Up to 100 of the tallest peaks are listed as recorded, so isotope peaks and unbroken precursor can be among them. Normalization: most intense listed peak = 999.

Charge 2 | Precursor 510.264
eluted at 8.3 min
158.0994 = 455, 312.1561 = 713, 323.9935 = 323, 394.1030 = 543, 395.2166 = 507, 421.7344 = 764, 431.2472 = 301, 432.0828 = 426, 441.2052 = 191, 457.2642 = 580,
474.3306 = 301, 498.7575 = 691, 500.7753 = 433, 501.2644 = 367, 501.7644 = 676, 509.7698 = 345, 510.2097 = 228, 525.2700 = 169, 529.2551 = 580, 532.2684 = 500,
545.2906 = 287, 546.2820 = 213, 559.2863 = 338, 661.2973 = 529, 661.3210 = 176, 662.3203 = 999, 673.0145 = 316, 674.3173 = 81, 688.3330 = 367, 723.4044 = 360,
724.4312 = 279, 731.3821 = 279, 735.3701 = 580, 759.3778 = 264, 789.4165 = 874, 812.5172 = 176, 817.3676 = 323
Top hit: MVKEAEANK
Confidence: confident, 99%
Modifications: none
Chemical formula: C42H74N12O15S
Intensity explained: 24%
Bonds covered: 6 of 8
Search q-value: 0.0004
Protein match: Chaperone protein DnaK (dnaK, P20442)
Protein's organism: Caulobacter vibrioides
Precursor neutral mass: 1018.513 Da
Order not shown by the fragments: M1-V2, N8-K9
Matched peaks:
ion	m/z
y(7)++	395.2166
p-H2O++	501.2644
y(5)	532.2684
b(5)	559.2863
y(6)	661.3210
b(6)	688.3330
a(7)	731.3821
b(7)	759.3778
y(7)	789.4165

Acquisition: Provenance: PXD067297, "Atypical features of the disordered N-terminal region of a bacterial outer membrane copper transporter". This one is from Caulobacter vibrioides NA1000. Recorded for this sample: strain: NA1000; medium: PYE. The peptides result from digestion with trypsin. The experiment used timsTOF Pro as its mass spectrometer.